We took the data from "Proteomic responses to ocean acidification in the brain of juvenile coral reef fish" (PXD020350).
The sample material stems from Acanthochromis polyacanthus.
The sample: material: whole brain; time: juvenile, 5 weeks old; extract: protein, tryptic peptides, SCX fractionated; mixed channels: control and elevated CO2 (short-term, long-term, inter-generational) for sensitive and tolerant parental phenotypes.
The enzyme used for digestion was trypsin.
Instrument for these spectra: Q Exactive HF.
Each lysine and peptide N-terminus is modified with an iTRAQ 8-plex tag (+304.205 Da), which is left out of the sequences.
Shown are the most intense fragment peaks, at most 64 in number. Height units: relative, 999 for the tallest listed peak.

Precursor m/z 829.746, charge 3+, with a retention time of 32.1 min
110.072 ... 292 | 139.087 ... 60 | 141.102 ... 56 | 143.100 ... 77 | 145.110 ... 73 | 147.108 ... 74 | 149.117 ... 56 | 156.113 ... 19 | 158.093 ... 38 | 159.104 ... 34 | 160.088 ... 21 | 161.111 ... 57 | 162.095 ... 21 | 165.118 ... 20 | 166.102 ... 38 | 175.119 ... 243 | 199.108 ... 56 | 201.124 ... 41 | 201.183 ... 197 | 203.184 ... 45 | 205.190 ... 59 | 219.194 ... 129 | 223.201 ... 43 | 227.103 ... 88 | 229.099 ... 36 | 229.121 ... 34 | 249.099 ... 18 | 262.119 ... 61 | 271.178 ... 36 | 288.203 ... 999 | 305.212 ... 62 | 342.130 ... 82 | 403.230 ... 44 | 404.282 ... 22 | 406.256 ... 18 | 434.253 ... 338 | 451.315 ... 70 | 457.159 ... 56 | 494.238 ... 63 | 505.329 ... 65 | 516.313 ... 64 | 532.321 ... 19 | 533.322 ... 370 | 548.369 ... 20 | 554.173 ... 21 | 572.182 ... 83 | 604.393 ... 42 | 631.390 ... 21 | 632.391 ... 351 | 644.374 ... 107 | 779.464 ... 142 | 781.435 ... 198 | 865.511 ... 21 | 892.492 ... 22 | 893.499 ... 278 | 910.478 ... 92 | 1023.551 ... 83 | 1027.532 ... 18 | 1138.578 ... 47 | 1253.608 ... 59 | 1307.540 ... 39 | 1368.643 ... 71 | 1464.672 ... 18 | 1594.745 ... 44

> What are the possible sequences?
EVVFNPEDDDLEHQLDLR 0.99

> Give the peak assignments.
immonium H = 110.072, y1-NH3 = 158.093, y1 = 175.119, internal PE-CO = 199.108, internal PE = 227.103, internal FN = 262.119, y2-NH3 = 271.178, y2 = 288.203, whole tag = 305.212, internal PED = 342.130, y3 = 403.230, a1 = 406.256, b1 = 434.253, internal PEDD = 457.159, internal HQLD = 494.238, a2 = 505.329, y4 = 516.313, b2 = 533.322, internal PEDDD = 572.182, a3 = 604.393, b3 = 632.391, y5 = 644.374, b4 = 779.464, y6 = 781.435, a5 = 865.511, b5 = 893.499, y7 = 910.478, y8 = 1023.551, y9 = 1138.578, y10 = 1253.608, y11 = 1368.643, b10 = 1464.672, y13 = 1594.745